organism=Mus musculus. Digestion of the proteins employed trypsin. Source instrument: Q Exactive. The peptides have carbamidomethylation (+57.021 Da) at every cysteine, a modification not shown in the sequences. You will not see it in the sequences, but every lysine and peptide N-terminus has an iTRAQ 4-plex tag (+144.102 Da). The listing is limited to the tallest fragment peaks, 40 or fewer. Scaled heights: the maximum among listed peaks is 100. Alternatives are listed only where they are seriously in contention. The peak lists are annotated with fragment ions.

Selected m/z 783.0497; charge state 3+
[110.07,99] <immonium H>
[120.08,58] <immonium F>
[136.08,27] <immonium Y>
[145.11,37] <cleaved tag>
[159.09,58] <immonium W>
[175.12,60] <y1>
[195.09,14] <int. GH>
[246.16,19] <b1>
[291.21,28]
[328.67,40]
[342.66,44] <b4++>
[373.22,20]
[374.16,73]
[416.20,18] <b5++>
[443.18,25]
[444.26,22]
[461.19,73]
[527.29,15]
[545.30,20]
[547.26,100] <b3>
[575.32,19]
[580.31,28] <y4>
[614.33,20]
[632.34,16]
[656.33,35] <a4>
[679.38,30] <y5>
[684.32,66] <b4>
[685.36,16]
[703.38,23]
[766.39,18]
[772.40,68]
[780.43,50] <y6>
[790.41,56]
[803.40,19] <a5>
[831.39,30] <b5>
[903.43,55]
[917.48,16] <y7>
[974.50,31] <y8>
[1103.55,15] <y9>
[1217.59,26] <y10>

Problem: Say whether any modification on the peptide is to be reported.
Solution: No modification to report.

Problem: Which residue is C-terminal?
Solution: That is arginine (R).

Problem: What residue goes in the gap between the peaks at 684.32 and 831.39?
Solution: The distance between the peaks is 147.07, which fits the residue mass of phenylalanine (F), 147.07.

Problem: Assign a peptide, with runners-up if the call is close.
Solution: TWDHFWLNEGHTVYLER
Probability: 0.99

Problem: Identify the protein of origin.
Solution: Leukotriene A-4 hydrolase (Lta4h, P24527), residues 311 to 327.

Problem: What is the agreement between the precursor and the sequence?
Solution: -1.3 ppm, based on a calculated m/z of 783.0507.

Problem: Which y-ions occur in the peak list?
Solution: y1, y4, y5, y6, y7, y8, y9 and y10.